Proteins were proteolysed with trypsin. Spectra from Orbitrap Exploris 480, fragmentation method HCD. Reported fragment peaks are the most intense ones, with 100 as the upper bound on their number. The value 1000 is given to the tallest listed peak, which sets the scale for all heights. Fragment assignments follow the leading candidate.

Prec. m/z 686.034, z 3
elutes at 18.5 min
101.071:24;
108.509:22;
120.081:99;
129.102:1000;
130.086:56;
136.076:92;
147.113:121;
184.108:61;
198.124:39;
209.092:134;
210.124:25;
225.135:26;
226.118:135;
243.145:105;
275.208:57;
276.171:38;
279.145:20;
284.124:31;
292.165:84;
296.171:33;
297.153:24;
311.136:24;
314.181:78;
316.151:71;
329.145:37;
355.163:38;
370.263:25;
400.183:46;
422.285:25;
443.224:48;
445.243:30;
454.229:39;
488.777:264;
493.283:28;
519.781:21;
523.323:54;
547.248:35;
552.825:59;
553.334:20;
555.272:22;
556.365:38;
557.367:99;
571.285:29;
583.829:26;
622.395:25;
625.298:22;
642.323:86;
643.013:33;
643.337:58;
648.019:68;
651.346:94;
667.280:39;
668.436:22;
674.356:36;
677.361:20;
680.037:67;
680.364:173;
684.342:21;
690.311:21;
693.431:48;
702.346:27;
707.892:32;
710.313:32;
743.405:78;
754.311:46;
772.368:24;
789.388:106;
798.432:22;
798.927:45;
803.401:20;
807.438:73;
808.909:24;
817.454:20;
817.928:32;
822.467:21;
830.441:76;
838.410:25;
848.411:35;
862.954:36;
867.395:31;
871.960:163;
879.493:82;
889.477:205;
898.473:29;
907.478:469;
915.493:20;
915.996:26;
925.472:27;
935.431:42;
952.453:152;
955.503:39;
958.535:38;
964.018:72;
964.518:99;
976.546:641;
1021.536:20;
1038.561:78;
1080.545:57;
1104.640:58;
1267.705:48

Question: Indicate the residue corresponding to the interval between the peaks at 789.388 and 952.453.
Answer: The separation is 163.065, consistent with tyrosine (Y) at residue mass 163.063.

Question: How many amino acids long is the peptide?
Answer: Residue count: 18.

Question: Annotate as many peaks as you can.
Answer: y1-H2O 129.102, y9 976.546, y16^2 907.478, y9^2 488.777, parent-NH3^3 680.364, y15^2 871.960, b8 952.453, b2-NH3 226.118, y1 147.113, b7 789.388, b2 243.145, imm. F 120.081, imm. Y 136.076, b6 642.323, internal YK 292.165, y8 879.493, y13^2 743.405, b3 314.181, y14^2 807.438, y17^3 648.019, parent-H2O^3 680.037, y10^2 552.825, y10 1104.640, y2 275.208, b9 1080.545, y1-NH3 130.086, y4 523.323, y11 1267.705, b4 443.224, y6 693.431, internal AEQA 400.183, y14-NH3^2 798.927, b8-NH3 935.431, internal PGEAV 454.229, b17^2 955.503, internal FK 276.171, y9-H2O 958.535, internal PGEA 355.163, internal AEQ 329.145, y15-H2O^2 862.954, b3-H2O 296.171, y12^2 707.892, internal PGE 284.124, b5 571.285, y16-H2O^2 898.473, b2-H2O 225.135, y5 622.395, b7-NH3 772.368, imm. Q 101.071, b3-NH3 297.153, internal AEQ-H2O 311.136, b15-H2O^2 808.909, y14-H2O^2 798.432, b6-NH3 625.298, y7 822.467

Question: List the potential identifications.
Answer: NKAEQAFYKPGEAVTFKK
Assignment confidence: almost certain
Close rivals: n/a